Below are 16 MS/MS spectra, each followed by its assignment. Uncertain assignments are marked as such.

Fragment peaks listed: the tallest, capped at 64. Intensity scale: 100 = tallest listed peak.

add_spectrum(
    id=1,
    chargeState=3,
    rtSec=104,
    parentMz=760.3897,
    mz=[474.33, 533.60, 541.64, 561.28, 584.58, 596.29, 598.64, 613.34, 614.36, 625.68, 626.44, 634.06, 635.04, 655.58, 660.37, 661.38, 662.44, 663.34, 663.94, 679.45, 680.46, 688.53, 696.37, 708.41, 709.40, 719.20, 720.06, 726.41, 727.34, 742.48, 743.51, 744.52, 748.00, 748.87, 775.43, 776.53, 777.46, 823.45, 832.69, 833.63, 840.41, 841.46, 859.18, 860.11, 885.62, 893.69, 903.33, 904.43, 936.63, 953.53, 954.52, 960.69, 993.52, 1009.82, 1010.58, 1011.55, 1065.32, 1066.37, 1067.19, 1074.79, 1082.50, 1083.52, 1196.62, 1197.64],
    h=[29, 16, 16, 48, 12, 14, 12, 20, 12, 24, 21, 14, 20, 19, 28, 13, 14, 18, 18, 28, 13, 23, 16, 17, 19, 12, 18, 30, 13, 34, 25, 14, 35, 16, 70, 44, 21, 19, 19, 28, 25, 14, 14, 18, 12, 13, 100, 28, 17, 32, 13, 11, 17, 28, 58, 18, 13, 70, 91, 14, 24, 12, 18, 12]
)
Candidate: QKELLDIIQNELSYYHDR with an M+2 precursor, probability 0.55; or Q(deam)KELLDIIQNELSYYHDR with an M+1 precursor, probability 0.15; or QKELLDIIQN(deam)ELSYYHDR with an M+1 precursor, probability 0.10; or other, probability 0.20
Fragment annotation for the first candidate: {"953.53": "b8 or y7", "833.63": "y13^2+", "840.41": "y6", "1082.50": "y8", "709.40": "b6-H2O", "823.45": "b7-NH3", "1196.62": "y9", "841.46": "y6 M+1", "1197.64": "y9 M+1", "598.64": "b10^2+ or y9^2+", "1083.52": "y8 M+1"}

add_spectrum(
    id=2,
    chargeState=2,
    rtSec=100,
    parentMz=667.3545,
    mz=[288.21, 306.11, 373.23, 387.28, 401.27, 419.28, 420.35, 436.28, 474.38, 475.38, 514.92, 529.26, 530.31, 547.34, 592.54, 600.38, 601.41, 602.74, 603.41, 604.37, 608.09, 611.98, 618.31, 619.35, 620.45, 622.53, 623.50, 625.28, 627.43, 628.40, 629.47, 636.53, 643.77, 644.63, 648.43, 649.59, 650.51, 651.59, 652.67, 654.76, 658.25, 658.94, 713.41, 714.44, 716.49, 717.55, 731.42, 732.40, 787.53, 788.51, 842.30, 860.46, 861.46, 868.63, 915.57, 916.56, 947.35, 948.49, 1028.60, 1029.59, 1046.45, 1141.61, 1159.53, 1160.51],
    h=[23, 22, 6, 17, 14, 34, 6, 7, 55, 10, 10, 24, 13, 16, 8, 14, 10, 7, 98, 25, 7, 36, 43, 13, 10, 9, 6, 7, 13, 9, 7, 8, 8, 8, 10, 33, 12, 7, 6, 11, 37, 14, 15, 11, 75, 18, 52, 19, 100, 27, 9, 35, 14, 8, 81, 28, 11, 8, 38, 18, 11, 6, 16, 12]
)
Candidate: DW(kyn)LQAIESVIR, probability 0.85; or other, probability 0.15
Fragment annotation: {"787.53": "y7", "603.41": "y5", "915.57": "y8", "716.49": "y6", "474.38": "y4", "731.42": "b6", "618.31": "b5", "1028.60": "y9", "658.25": "precursor-H2O^2+", "860.46": "b7", "419.28": "b3", "916.56": "y8 M+1", "788.51": "y7 M+1", "604.37": "y5 M+1", "529.26": "b4-H2O", "288.21": "y2", "306.11": "b2", "732.40": "b6 M+1", "717.55": "y6 M+1", "1029.59": "y9 M+1", "387.28": "y3", "547.34": "b4", "1159.53": "b10", "713.41": "b6-H2O", "861.46": "b7 M+1", "401.27": "b3-H2O", "600.38": "b5-H2O", "619.35": "b5 M+1", "1160.51": "b10 M+1", "1046.45": "b9", "947.35": "b8", "475.38": "y4 M+1", "514.92": "y9^2+", "948.49": "b8 M+1", "420.35": "b3 M+1", "1141.61": "b10-H2O"}

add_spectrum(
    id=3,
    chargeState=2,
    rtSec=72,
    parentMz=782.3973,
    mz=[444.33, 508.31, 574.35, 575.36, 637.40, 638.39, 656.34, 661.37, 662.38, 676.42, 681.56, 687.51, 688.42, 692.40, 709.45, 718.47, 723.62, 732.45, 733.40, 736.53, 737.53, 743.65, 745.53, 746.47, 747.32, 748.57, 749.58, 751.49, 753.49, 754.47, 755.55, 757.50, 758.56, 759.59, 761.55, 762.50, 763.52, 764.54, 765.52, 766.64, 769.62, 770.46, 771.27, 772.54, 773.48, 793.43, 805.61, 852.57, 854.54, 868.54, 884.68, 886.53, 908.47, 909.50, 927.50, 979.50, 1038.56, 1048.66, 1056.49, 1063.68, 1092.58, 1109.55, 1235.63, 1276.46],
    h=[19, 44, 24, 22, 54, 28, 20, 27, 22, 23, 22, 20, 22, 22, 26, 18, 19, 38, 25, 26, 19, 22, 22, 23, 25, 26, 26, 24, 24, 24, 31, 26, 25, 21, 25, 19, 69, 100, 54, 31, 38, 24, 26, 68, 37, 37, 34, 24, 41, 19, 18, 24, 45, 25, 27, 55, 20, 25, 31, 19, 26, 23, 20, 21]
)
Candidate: GATVE(me)LADGVEGYLR, probability 0.90
Fragment annotation: {"979.50": "y9", "637.40": "y5", "908.47": "y8", "508.31": "y4", "793.43": "y7", "1056.49": "b11", "927.50": "b10", "771.27": "b8", "736.53": "y6", "1092.58": "y10", "753.49": "b8-H2O", "656.34": "b7", "1038.56": "b11-H2O", "1235.63": "y11", "444.33": "a5", "718.47": "y13^2+ or y6-H2O"}

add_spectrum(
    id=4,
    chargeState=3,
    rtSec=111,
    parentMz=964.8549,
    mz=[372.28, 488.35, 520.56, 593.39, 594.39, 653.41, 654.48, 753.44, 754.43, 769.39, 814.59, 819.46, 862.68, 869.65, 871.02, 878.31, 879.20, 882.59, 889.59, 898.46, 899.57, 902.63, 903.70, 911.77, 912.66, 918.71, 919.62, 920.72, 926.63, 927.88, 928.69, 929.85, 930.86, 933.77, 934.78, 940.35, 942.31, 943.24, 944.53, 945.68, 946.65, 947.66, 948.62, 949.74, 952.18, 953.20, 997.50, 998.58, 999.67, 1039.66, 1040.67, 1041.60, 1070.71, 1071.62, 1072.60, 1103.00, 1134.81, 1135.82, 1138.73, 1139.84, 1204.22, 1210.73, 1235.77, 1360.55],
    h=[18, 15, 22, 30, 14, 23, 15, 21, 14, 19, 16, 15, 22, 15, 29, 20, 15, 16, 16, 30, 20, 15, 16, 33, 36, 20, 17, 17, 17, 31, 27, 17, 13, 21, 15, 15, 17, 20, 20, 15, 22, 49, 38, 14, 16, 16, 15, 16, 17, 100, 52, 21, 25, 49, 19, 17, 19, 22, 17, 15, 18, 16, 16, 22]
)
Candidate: AQILQQAGTSVLAQANQVT(fo)QNVLSLLR, probability 0.40; or other, probability 0.60
Fragment annotation: {"1071.62": "y9", "911.77": "b18^2+", "898.46": "y16^2+", "1070.71": "y20^2+", "753.44": "b7", "1072.60": "y9 M+1", "998.58": "b10", "814.59": "y7", "1210.73": "b12", "488.35": "y4", "902.63": "b18-H2O^2+"}

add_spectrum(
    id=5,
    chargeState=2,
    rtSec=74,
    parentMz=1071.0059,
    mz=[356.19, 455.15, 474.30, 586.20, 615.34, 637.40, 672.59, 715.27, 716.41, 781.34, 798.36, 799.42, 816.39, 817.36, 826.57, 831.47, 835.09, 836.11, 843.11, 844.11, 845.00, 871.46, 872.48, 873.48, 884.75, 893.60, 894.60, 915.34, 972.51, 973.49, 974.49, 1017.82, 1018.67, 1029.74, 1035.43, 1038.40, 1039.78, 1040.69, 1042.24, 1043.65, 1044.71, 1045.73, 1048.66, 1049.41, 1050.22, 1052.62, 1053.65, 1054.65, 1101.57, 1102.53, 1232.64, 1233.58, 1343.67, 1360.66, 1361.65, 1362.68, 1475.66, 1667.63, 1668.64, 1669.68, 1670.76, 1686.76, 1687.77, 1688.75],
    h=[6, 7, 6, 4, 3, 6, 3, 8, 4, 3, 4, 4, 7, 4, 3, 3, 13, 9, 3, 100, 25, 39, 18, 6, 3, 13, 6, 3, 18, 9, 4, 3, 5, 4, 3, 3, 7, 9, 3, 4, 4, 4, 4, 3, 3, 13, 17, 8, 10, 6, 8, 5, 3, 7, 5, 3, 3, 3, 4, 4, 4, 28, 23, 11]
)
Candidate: C(pyrocam)VIVPNDQMETPHYSVLR, probability 0.70; or other, probability 0.30
Fragment annotation: {"844.11": "y14^2+", "871.46": "y7", "1686.76": "y14", "1687.77": "y14 M+1", "872.48": "y7 M+1", "972.51": "y8", "835.09": "y14-H2O^2+", "893.60": "y15^2+", "1101.57": "y9", "973.49": "y8 M+1", "1232.64": "y10", "1360.66": "y11", "455.15": "b4", "1102.53": "y9 M+1", "637.40": "y5", "474.30": "y4", "356.19": "b3", "1361.65": "y11 M+1", "1233.58": "y10 M+1", "1668.64": "b14 M+1", "1667.63": "b14", "781.34": "b7", "1343.67": "y11-NH3", "1475.66": "y12"}

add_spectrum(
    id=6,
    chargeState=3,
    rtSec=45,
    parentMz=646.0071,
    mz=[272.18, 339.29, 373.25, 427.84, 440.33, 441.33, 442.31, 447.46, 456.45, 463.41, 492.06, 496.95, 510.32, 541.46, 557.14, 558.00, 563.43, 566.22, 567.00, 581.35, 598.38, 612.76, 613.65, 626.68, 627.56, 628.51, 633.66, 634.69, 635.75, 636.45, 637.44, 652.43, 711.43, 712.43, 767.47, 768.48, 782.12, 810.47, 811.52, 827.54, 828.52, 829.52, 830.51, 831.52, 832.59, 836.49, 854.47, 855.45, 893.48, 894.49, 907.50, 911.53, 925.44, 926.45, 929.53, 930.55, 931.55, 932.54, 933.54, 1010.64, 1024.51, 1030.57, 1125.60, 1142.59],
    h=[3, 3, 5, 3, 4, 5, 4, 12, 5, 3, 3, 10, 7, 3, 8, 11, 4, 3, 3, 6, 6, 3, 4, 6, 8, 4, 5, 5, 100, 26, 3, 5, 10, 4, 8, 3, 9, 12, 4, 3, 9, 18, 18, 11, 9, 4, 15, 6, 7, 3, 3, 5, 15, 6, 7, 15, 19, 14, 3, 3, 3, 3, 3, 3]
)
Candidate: RQQGGAIVTVASDAAHTPR with an M+1 precursor, probability 0.99
Fragment annotation: {"854.47": "y8", "925.44": "y9", "447.46": "b9-H2O^2+", "810.47": "b8", "711.43": "b7", "496.95": "b10-H2O^2+", "782.12": "b16^2+", "767.47": "y7", "893.48": "b9-H2O", "926.45": "y9 M+1", "598.38": "b6", "855.45": "y8 M+1", "456.45": "b9^2+", "373.25": "y3", "911.53": "b9", "652.43": "y6", "836.49": "y8-H2O", "811.52": "b8 M+1", "712.43": "b7 M+1", "1024.51": "y10", "907.50": "y9-H2O", "768.48": "y7 M+1", "541.46": "b11^2+", "612.76": "y12^2+", "272.18": "y2", "1010.64": "b10", "463.41": "y9^2+", "1125.60": "y11"}

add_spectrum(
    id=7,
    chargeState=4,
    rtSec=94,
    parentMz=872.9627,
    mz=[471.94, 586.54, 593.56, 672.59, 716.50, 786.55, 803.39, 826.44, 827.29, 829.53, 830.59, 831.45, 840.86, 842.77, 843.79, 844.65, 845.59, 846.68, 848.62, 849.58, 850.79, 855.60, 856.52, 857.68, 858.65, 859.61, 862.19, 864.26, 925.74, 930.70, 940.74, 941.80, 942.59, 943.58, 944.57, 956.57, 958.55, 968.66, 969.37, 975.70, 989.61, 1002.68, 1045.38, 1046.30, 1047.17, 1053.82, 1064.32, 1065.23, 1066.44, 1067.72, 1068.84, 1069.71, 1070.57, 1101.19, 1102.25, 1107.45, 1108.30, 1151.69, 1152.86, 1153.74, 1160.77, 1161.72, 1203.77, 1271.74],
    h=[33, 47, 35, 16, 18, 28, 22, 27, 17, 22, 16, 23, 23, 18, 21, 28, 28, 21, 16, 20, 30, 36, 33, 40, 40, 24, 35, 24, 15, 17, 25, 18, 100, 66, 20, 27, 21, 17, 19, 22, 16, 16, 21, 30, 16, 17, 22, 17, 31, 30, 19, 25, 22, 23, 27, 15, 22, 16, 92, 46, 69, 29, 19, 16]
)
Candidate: VAIANVLKEEGFIE(me)DFKVEGDTKPELELTLK, probability 0.25; or VAIANVLKEEGFIEDFKVE(me)GDTKPELELTLK, probability 0.15; or VAIANVLKEE(me)GFIEDFKVEGDTKPELELTLK, probability 0.10; or VAIANVLKE(me)EGFIEDFKVEGDTKPELELTLK, probability 0.10; or other, probability 0.40
Fragment annotation for the first candidate: {"942.59": "y8", "943.58": "y8 M+1", "471.94": "y8^2+", "850.79": "y15^2+", "1067.72": "b10", "786.55": "y14^2+", "1102.25": "b20^2+", "1068.84": "b10 M+1", "716.50": "y6", "672.59": "y12^2+", "1271.74": "b12"}

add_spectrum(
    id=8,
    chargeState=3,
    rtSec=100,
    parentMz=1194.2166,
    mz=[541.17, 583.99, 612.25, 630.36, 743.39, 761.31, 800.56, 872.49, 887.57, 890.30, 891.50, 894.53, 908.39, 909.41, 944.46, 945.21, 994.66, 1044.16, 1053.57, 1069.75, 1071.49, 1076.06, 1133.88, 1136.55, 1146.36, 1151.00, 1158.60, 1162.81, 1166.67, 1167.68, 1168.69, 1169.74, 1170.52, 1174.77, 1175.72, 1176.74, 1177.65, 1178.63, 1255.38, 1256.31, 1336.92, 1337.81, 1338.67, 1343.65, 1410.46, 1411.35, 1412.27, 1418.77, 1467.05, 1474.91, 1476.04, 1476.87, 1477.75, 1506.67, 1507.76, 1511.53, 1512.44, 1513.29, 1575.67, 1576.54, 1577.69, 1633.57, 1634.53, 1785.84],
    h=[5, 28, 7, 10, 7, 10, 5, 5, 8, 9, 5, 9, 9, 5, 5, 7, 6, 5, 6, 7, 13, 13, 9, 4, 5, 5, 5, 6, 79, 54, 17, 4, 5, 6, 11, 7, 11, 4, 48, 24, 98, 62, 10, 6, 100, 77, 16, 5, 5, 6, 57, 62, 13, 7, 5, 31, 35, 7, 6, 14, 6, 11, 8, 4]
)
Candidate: no peptide assigned

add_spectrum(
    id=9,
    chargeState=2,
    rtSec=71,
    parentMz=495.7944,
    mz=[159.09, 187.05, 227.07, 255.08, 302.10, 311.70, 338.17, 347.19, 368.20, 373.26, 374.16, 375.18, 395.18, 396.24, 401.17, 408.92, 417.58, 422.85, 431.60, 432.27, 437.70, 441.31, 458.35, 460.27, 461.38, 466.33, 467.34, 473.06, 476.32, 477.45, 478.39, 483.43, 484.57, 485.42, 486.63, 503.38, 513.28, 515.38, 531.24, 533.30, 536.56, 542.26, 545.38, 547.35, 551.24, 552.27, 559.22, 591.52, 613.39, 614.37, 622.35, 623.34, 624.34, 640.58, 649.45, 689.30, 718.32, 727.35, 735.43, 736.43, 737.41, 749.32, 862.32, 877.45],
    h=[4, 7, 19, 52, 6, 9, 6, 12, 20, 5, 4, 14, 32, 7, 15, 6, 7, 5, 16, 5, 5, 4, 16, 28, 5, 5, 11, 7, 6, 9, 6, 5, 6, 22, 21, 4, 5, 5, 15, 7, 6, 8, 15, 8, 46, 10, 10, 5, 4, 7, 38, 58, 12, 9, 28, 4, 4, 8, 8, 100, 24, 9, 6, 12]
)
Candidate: (+26)-LDLYITVK, probability 0.55; or other, probability 0.45
Fragment annotation: {"736.43": "y6", "623.34": "y5", "255.08": "b2", "460.27": "y4", "737.41": "y6 M+1", "368.20": "b3", "227.07": "a2", "531.24": "b4", "347.19": "y3", "624.34": "y5 M+1", "727.35": "b6-H2O", "461.38": "y4 M+1", "513.28": "b4-H2O", "718.32": "y6-H2O"}

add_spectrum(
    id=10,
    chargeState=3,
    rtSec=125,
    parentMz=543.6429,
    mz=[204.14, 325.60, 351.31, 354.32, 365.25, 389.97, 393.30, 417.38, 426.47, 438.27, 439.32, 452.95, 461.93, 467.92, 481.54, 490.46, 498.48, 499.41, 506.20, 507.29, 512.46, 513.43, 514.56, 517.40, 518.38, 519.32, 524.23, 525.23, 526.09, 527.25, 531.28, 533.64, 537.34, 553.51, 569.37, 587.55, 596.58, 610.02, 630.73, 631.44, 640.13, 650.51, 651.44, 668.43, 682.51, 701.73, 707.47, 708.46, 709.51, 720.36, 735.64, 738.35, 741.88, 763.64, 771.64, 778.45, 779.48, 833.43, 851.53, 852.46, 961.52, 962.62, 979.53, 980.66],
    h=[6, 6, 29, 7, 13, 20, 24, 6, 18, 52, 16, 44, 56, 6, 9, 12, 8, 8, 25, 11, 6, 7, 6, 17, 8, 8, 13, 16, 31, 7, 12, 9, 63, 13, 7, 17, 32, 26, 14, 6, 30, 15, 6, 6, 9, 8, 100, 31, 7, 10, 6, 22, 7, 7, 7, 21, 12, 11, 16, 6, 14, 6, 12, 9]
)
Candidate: EPAILAE(me)IAGIVSFGK, probability 0.90
Fragment annotation: {"707.47": "y7", "537.34": "y5", "461.93": "b9^2+", "438.27": "y4", "452.95": "b9-H2O^2+", "596.58": "b12^2+", "708.46": "y7 M+1", "640.13": "b13^2+", "351.31": "y3", "610.02": "y12^2+", "393.30": "b4-H2O", "738.35": "b7", "778.45": "y8", "389.97": "y8^2+", "426.47": "b8^2+", "587.55": "b12-H2O^2+", "851.53": "b8", "439.32": "y4 M+1", "650.51": "y6", "524.23": "b5", "553.51": "y11^2+", "490.46": "b10^2+", "779.48": "y8 M+1", "979.53": "b10", "720.36": "b7-H2O", "980.66": "b10 M+1", "481.54": "b10-H2O^2+", "519.32": "y5-H2O", "354.32": "y7^2+", "651.44": "y6 M+1", "417.38": "b8-H2O^2+", "852.46": "b8 M+1", "204.14": "y2"}

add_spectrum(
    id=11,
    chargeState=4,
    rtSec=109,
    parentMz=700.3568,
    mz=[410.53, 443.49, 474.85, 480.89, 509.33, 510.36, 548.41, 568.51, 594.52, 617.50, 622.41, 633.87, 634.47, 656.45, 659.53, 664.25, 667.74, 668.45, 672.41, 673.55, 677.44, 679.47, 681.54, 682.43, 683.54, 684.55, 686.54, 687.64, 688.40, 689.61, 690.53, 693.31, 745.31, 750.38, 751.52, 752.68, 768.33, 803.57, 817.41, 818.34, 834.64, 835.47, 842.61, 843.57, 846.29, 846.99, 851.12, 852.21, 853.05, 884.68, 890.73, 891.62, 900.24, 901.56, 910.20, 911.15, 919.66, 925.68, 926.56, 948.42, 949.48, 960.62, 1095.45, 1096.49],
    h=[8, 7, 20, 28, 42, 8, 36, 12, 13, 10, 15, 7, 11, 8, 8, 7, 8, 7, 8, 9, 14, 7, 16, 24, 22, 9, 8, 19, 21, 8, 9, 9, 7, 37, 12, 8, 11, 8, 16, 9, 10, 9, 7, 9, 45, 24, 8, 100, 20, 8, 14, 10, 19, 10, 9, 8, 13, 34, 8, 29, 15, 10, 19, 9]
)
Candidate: LM(ox)PEFWQFPTVSMGLGPIGAIYQAK with an M+1 precursor, probability 0.70; or LMP(ox)EFWQFPTVSMGLGPIGAIYQAK with an M+1 precursor, probability 0.15; or LMPEFW(ox)QFPTVSMGLGPIGAIYQAK with an M+1 precursor, probability 0.10
Fragment annotation for the first candidate: {"852.21": "y17^2+", "509.33": "y4", "750.38": "y7", "548.41": "b8^2+", "925.68": "y18^2+", "948.42": "b7", "480.89": "y9^2+", "1095.45": "b8", "622.41": "y5", "949.48": "b7 M+1", "919.66": "b16^2+", "594.52": "y12^2+", "751.52": "y7 M+1", "834.64": "b14^2+", "960.62": "y9", "1096.49": "b8 M+1", "693.31": "y6", "803.57": "y16^2+", "510.36": "y4 M+1"}

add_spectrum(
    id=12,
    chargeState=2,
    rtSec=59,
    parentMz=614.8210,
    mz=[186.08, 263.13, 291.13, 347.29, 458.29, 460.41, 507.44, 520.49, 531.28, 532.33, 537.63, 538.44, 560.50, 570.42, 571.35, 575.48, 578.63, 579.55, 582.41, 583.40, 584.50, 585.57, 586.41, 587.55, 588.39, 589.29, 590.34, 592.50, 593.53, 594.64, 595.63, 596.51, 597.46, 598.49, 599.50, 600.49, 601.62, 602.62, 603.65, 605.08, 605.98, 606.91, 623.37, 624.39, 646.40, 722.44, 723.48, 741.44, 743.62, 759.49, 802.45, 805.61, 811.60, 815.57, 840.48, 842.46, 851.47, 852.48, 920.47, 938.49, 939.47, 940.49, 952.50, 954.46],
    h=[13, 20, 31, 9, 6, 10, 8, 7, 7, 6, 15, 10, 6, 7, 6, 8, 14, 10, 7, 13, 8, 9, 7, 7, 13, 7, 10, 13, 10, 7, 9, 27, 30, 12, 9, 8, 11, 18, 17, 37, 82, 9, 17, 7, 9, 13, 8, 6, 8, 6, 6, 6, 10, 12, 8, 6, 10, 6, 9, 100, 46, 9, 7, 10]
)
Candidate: FE(me)SEVYILSK, probability 0.90
Fragment annotation: {"938.49": "y8", "605.98": "precursor-H2O^2+", "939.47": "y8 M+1", "291.13": "b2", "263.13": "a2", "623.37": "y5", "722.44": "y6", "460.41": "y4", "851.47": "y7", "347.29": "y3", "920.47": "y8-H2O", "723.48": "y6 M+1", "624.39": "y5 M+1", "741.44": "a6", "852.48": "y7 M+1"}

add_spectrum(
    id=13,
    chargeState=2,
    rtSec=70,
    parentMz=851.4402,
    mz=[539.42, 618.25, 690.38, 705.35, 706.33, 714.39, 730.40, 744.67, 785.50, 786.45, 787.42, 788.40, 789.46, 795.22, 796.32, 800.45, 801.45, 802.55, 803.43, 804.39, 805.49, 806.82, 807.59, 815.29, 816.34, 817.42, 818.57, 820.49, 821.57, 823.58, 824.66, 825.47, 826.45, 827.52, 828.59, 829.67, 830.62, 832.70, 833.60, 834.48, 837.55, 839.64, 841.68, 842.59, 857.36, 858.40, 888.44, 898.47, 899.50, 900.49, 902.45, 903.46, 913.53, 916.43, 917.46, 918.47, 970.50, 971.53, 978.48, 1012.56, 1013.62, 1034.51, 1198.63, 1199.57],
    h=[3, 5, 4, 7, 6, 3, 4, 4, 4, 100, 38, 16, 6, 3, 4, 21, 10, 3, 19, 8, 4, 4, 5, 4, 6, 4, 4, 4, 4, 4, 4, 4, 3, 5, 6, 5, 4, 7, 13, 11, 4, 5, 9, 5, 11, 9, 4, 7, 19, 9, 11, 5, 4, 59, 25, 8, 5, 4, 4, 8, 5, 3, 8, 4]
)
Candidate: AAAFE(me)GELIPASQIDR, probability 0.80; or AAAFEGE(me)LIPASQIDR, probability 0.05; or other, probability 0.15
Fragment annotation for the first candidate: {"786.45": "y7", "916.43": "b9", "787.42": "y7 M+1", "917.46": "b9 M+1", "899.50": "y8", "803.43": "b8", "900.49": "y8 M+1", "1198.63": "y11", "804.39": "b8 M+1", "1012.56": "y9", "898.47": "b9-H2O", "618.25": "y5", "690.38": "b7", "888.44": "a9", "1199.57": "y11 M+1"}

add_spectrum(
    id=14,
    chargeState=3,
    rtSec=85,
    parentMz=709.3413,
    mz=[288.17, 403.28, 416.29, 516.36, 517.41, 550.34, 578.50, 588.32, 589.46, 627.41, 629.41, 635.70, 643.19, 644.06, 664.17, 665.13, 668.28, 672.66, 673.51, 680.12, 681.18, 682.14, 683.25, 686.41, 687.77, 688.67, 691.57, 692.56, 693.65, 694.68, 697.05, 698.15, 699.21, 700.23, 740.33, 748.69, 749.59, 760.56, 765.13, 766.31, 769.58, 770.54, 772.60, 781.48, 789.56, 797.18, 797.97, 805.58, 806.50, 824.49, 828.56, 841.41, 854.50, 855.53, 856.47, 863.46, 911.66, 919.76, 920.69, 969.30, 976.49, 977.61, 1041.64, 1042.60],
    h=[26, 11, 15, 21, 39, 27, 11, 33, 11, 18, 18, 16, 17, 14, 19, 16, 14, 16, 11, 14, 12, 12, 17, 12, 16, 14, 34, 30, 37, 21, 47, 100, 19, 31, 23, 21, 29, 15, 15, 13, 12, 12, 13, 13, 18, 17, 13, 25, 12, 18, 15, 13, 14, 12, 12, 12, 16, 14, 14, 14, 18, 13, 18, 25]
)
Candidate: DGQYYLTEQ(deam)QAQAILDLR, probability 0.40; or DGQYYLTEQQ(deam)AQAILDLR, probability 0.35; or DGQYYLTEQQAQAILDLR with an M+1 precursor, probability 0.05; or other, probability 0.20
Fragment annotation for the first candidate: {"693.65": "y12^2+", "749.59": "b13^2+", "550.34": "b9^2+", "288.17": "y2", "740.33": "b6", "516.36": "y4", "976.49": "b17^2+", "629.41": "y5", "828.56": "y7", "841.41": "b7", "403.28": "y3"}

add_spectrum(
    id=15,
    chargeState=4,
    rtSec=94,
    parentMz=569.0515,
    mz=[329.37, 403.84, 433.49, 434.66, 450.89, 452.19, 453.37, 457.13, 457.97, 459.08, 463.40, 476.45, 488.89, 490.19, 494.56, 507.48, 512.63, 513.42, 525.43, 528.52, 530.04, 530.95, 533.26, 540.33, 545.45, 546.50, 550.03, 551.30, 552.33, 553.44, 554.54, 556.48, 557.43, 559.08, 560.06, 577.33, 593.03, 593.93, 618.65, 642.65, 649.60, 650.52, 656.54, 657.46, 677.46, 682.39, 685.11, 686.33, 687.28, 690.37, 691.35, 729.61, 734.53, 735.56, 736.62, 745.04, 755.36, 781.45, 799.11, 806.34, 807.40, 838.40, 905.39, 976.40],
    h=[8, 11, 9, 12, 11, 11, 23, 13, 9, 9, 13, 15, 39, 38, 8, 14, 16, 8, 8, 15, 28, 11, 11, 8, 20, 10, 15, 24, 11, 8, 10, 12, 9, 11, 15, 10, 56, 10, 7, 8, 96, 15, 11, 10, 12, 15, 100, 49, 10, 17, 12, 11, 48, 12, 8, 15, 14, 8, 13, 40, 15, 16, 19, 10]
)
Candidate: SELEAFEVALENVRPTVE(me)VK, probability 0.70; or SELEAFEVALE(me)NVRPTVEVK, probability 0.05; or other, probability 0.25
Fragment annotation for the first candidate: {"685.11": "y12^2+", "649.60": "y11^2+", "593.03": "y10^2+", "734.53": "y13^2+", "806.34": "b7", "488.89": "b9^2+", "490.19": "y13^3+", "545.45": "b10^2+", "905.39": "b8", "807.40": "b7 M+1", "799.11": "y14^2+", "976.40": "b9", "459.08": "b4"}

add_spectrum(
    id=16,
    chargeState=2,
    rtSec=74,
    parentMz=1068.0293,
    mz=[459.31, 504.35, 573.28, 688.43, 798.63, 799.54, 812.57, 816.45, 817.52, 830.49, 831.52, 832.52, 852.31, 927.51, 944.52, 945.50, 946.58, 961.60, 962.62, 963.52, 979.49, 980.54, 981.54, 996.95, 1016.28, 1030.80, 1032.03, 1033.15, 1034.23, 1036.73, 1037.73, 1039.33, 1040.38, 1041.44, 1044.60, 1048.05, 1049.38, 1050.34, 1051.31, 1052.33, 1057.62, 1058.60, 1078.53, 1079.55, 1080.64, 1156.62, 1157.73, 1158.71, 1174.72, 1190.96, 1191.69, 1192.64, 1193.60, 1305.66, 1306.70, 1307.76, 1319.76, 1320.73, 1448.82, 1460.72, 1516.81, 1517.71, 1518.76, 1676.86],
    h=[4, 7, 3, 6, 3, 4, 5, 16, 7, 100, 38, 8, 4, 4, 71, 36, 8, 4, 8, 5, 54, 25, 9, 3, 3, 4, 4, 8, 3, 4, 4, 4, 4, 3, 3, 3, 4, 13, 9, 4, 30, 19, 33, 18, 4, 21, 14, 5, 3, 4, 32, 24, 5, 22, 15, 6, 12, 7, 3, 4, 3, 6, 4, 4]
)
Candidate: (+26)-VGYINDQYVLNPTQDELK, probability 0.90
Fragment annotation: {"830.49": "y7", "944.52": "y8", "979.49": "b8", "831.52": "y7 M+1", "945.50": "y8 M+1", "1078.53": "b9", "1191.69": "b10", "1057.62": "y9", "980.54": "b8 M+1", "1192.64": "b10 M+1", "1305.66": "b11", "1156.62": "y10", "1058.60": "y9 M+1", "1079.55": "b9 M+1", "816.45": "b7", "1306.70": "b11 M+1", "1157.73": "y10 M+1", "1319.76": "y11", "962.62": "b8-NH3", "817.52": "b7 M+1", "504.35": "y4", "1320.73": "y11 M+1", "688.43": "b6", "963.52": "b8-NH3 M+1", "799.54": "b7-NH3", "459.31": "b4", "1676.86": "y14", "961.60": "b8-H2O", "927.51": "y8-NH3", "1174.72": "b10-NH3", "573.28": "b5"}

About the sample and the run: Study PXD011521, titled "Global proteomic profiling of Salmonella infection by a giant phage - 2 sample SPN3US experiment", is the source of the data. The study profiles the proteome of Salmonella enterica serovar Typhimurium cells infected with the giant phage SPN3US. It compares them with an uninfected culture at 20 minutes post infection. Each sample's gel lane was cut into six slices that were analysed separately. Digested with trypsin. Measurements were performed with LTQ Orbitrap Velos as the instrument. Fragment masses are of low resolution, good to about 0.5 m/z.